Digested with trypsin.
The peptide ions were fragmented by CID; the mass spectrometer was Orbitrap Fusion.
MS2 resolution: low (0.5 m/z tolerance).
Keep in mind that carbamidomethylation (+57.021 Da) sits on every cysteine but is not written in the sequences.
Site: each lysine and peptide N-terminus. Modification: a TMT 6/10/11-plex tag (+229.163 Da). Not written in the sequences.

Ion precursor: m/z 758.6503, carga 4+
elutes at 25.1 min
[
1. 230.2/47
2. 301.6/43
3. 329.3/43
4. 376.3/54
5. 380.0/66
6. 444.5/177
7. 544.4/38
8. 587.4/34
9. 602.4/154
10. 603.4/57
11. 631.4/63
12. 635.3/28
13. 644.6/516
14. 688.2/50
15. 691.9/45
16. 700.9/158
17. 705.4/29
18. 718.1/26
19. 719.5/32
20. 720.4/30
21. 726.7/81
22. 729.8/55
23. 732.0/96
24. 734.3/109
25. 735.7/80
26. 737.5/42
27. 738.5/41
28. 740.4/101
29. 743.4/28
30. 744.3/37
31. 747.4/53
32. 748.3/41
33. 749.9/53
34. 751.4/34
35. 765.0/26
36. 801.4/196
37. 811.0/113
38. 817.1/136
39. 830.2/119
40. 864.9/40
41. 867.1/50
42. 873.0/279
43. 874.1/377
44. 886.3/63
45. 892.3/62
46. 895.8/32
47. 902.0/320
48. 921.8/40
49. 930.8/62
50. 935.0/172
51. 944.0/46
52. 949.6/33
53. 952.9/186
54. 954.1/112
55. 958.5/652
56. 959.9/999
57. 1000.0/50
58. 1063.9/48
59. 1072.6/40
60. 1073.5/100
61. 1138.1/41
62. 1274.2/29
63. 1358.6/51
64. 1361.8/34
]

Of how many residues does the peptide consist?
Length: 21 residues.

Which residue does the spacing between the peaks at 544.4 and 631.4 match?
Gap 87.0: serine (S), residue mass 87.0.

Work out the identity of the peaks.
- 376.3: y1
- 602.4: y3
- 444.5: y5++
- 765.0: y11++
- 801.4: y17+++
- 830.2: y18+++
- 902.0: y20+++
- 329.3: b1
- 544.4: b3
- 631.4: b4
- 644.6: b8++
- 817.1: b11++
- 874.1: b12++
- 1073.5: b16++
- 811.0: b18+++
- 740.4: y4-H2O
- 873.0: y13++ or y19+++
- 603.4: y3 M+1

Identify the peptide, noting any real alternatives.
- VSQSPSKDSEENPATEERPEK | 0.99

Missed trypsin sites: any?
Cleavage was missed after K7, for a total of 1.